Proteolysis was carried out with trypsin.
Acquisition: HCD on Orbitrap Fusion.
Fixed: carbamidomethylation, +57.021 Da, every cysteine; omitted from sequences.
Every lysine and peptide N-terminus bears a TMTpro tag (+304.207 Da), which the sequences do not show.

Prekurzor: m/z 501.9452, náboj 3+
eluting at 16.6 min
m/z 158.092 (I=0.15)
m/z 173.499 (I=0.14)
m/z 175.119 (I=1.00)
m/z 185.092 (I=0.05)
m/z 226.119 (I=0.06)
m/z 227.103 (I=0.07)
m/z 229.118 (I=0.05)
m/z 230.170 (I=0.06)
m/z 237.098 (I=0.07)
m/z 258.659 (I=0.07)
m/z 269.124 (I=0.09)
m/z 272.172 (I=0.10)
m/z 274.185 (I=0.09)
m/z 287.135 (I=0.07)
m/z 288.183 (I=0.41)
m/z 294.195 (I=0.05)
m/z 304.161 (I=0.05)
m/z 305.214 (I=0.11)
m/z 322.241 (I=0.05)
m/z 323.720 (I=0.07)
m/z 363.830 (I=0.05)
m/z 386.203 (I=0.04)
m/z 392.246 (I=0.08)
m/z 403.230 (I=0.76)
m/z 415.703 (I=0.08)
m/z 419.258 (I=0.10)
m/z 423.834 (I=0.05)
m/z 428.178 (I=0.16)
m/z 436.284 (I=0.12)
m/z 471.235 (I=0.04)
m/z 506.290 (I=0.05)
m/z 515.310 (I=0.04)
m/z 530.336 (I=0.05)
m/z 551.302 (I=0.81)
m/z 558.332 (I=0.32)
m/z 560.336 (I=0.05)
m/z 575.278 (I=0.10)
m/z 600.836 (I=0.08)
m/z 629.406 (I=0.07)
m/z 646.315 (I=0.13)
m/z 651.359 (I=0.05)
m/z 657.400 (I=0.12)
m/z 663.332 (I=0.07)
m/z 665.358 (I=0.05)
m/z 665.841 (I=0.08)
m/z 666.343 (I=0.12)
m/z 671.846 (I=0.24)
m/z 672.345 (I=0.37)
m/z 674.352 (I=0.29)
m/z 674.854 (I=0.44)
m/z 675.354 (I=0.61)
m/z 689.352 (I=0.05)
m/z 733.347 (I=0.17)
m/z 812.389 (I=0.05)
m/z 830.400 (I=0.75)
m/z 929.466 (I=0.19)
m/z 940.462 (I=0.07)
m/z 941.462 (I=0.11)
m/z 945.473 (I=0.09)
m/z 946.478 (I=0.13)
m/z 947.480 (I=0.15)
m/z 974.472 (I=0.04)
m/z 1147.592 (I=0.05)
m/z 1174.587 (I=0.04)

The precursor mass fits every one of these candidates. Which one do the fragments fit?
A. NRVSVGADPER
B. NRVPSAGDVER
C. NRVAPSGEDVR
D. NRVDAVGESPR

Which one? B, NRVPSAGDVER. b and y ions matched: 9 for A, 14 for B, 9 for C and 8 for D.

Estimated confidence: almost certain
Fragment matches: {"158.092": "y1-NH3", "175.119": "y1", "185.092": "internal PS", "229.118": "internal VE", "287.135": "y2-NH3", "288.183": "b2 2+", "304.161": "y2", "305.214": "cleaved tag", "386.203": "y3-NH3", "403.230": "y3", "415.703": "y8 2+", "419.258": "b1", "428.178": "internal PSAGD", "551.302": "b8 2+", "558.332": "b2-NH3", "575.278": "y5", "600.836": "b9 2+", "646.315": "y6", "657.400": "b3-NH3", "665.358": "b10 2+", "733.347": "y7", "812.389": "y8-H2O", "830.400": "y8", "929.466": "y9"}